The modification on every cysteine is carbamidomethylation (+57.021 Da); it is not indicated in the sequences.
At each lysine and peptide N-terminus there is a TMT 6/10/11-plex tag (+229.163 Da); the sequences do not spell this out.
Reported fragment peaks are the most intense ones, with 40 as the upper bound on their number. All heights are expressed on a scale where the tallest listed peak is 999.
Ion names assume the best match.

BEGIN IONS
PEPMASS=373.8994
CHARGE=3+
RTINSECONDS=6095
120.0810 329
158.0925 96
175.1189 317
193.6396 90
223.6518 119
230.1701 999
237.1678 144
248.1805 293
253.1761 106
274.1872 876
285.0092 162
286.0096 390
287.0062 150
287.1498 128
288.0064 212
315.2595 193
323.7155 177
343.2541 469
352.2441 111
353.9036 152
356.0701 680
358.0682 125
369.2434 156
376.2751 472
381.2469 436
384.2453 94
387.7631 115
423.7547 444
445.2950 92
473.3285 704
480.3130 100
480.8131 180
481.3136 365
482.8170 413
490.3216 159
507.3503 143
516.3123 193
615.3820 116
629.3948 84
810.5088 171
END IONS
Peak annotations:
y1: 175.12
y2: 274.19
b1^2: 193.64
b5^2: 423.75
y1-NH3: 158.09
b2-NH3: 516.31
b3-NH3: 615.38
imm(F): 120.08
tag ion: 230.17
Candidate peptides: {"RFVVDVR": 0.90}
Modifications: only the fixed ones; Molecular formula: C48[13C]4H87N14[15N]O12; Matched intensity: 32%; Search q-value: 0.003; Taxon: Homo sapiens; Neutral mass: 1118.676 Da; Residues the ladder does not order: F2-D5

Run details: Sample organism: Homo sapiens. Sample conditions: material: lung tissue; clinical group: never-smoker lung adenocarcinoma without EGFR or ALK alteration; extract: tryptic peptides, high-pH reversed-phase fraction, global proteome; fraction: 10. Digested with trypsin. Instrument and fragmentation method: Q Exactive, HCD.